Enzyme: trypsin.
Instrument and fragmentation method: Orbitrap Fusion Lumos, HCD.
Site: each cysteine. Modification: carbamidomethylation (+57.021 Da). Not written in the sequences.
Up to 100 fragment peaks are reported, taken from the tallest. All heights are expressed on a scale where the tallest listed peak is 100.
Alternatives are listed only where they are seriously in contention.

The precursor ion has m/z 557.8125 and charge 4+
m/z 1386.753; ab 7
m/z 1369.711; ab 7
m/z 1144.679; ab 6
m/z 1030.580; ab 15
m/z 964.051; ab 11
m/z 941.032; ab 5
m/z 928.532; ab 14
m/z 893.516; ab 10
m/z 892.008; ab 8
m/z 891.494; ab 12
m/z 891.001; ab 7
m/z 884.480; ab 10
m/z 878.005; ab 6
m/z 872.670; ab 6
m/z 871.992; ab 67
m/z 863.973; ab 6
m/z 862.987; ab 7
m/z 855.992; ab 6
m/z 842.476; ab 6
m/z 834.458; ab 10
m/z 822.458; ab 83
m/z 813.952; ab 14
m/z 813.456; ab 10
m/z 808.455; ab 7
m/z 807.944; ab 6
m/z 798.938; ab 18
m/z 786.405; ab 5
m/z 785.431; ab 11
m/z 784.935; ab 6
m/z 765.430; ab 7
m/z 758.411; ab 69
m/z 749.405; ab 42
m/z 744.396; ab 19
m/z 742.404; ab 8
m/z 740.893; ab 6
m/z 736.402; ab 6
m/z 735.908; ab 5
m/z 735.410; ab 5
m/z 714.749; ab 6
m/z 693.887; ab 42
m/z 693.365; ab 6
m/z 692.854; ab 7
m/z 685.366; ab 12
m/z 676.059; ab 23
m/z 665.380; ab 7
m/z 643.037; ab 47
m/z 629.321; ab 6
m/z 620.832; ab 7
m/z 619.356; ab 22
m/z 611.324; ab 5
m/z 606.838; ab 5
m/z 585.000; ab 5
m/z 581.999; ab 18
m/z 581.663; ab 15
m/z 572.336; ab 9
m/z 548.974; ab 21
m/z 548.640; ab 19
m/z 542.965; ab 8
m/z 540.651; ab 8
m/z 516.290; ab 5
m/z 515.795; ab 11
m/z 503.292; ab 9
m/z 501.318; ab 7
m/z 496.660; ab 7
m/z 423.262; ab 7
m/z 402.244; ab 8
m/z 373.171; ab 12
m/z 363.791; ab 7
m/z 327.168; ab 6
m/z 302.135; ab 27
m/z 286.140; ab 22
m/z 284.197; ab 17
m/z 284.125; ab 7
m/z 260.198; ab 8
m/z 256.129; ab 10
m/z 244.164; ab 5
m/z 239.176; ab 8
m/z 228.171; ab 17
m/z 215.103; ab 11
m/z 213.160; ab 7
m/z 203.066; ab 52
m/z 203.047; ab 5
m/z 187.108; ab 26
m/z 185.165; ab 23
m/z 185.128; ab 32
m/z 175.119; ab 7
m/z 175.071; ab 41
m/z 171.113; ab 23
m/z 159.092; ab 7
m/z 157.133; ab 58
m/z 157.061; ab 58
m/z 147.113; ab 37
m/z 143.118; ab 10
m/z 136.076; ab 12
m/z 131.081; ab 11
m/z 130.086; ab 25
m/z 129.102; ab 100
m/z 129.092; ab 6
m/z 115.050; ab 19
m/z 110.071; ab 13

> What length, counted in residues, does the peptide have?
A total of 19 residues.

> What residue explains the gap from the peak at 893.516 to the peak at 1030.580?
Observed 137.064, residue mass 137.059, matched to histidine (H).

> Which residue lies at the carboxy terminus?
The residue is lysine (K).

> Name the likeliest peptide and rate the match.
1. SDVAIVKEGWLHKRGEYIK [confident]

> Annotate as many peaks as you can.
129.10 → y1-18
822.46 → y13^2+
758.41 → y12^2+
871.99 → y14^2+
157.13 → internal AI-28
203.07 → b2
643.04 → y16^3+
693.89 → y11^2+
749.41 → y12-18^2+
175.07 → a2
147.11 → y1
185.13 → internal AI
302.14 → b3
187.11 → internal DV-28
130.09 → y1-17
171.11 → internal VA
185.17 → internal IV-28
676.06 → y17^3+
286.14 → internal DVA
619.36 → y15^3+
548.97 → y13^3+ M+1
548.64 → y13^3+
582.00 → y14^3+ M+1
284.20 → internal VAI
228.17 → internal VK
581.66 → y14^3+
1030.58 → y8
928.53 → y15^2+
813.95 → y13-17^2+
110.07 → imm H
136.08 → imm Y
373.17 → b4
685.37 → y11-17^2+
964.05 → y16^2+
515.80 → y8^2+
215.10 → internal DV
143.12 → internal VA-28
813.46 → y13-18^2+
893.52 → y7
572.34 → y9^2+
260.20 → y2
284.13 → b3-18
213.16 → internal IV
765.43 → y6
862.99 → y14-18^2+
159.09 → imm W
423.26 → y3
665.38 → y10^2+
1386.75 → y11

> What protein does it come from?
RAC-alpha serine/threonine-protein kinase (AKT1, P31749), residues 2 to 20.